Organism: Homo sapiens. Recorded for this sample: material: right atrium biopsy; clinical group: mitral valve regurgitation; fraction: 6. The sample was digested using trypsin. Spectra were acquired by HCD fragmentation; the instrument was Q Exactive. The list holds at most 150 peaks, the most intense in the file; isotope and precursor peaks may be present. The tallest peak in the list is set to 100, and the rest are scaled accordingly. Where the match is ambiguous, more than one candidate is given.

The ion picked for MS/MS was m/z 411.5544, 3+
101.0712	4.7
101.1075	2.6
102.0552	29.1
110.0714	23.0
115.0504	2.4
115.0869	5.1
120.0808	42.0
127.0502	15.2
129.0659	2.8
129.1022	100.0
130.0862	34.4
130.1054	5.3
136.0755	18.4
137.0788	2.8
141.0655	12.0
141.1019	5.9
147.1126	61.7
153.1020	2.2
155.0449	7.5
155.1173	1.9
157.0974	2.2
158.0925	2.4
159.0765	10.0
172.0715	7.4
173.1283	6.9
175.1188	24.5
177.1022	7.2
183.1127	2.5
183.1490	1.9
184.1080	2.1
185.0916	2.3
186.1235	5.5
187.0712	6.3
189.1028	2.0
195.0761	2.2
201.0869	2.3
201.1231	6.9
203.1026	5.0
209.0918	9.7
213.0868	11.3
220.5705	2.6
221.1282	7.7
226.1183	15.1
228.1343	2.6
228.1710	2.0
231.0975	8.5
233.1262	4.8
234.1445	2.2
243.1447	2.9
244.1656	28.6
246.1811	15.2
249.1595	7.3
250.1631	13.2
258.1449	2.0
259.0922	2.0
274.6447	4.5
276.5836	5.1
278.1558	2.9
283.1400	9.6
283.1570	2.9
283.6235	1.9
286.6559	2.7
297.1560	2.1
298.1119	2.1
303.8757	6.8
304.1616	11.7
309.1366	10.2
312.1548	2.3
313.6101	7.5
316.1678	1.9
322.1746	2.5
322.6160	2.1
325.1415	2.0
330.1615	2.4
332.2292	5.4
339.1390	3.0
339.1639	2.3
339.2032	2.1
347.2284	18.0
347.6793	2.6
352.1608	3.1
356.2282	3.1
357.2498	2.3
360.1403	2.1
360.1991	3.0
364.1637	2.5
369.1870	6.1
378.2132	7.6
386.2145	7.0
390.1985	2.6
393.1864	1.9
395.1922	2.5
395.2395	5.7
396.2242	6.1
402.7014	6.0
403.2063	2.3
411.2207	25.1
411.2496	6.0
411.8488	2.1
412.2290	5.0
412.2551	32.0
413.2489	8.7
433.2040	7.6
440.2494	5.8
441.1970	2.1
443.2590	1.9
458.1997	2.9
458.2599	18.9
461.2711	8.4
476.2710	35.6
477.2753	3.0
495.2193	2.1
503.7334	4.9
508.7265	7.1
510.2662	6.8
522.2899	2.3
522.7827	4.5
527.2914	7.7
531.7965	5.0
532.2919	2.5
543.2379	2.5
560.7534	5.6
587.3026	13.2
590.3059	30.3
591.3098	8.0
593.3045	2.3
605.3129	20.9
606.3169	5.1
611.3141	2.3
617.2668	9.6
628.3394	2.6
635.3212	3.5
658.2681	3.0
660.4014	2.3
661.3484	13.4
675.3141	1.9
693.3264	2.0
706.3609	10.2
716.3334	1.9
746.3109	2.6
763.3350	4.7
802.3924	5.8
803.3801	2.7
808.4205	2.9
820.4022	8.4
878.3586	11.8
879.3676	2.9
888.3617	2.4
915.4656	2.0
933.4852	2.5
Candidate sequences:
1. GNKLNTEETVK (0.99)
PTMs: none
Formula: C51H89N15O20
Error: +0.4 ppm
Share of listed intensity explained: 39%
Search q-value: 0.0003
Order not shown by the fragments: G1-N2
Peaks accounted for:
101.1075  Imm-K
102.0552  Imm-E
129.1022  y1-H2O
130.0862  y1-NH3
130.1054  y1-H2O M+1
147.1126  y1
155.0449  b2-NH3
172.0715  b2
228.1710  y2-H2O
246.1811  y2
283.1400  b3-NH3
347.2284  y3
356.2282  NKL internal
360.1403  TEE internal
395.2395  b4-H2O
396.2242  b4-NH3
413.2489  b4
458.2599  y4-H2O
476.2710  y4
477.2753  y4 M+1
510.2662  b5-NH3
522.2899  y9-H2O++
522.7827  y9-NH3++
527.2914  b5
587.3026  y5-H2O
605.3129  y5
606.3169  y5 M+1
611.3141  b6-NH3
628.3394  b6
706.3609  y6
802.3924  y7-H2O
803.3801  y7-NH3
820.4022  y7
933.4852  y8